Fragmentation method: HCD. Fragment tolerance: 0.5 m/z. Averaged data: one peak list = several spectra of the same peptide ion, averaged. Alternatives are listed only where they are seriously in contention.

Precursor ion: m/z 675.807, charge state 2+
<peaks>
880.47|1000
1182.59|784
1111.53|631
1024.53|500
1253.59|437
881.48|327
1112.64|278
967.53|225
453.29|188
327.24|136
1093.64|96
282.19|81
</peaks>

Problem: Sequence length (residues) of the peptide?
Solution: The peptide is 13 residues long.

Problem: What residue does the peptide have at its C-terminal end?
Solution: That is arginine (R).

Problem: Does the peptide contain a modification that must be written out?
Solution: Yes. The peptide carries the following: oxidation on W8.

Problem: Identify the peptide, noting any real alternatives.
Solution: PAASGSPW(ox)YGADR
Match confidence: confident

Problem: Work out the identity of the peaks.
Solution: b4 (327.24); b6-H2O (453.29); y7 (880.47); y7 13C (881.48); y8 (967.53); y9 (1024.53); y10-H2O (1093.64); y10 (1111.53); y10 13C (1112.64); y11 (1182.59); y12 (1253.59)

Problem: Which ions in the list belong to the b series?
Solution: b4.

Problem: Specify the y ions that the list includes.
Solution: y7, y8, y9, y10, y11 and y12.

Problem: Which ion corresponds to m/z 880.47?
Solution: m/z 880.47 = y7; the last 7 residues (PWYGADR), charge 1+.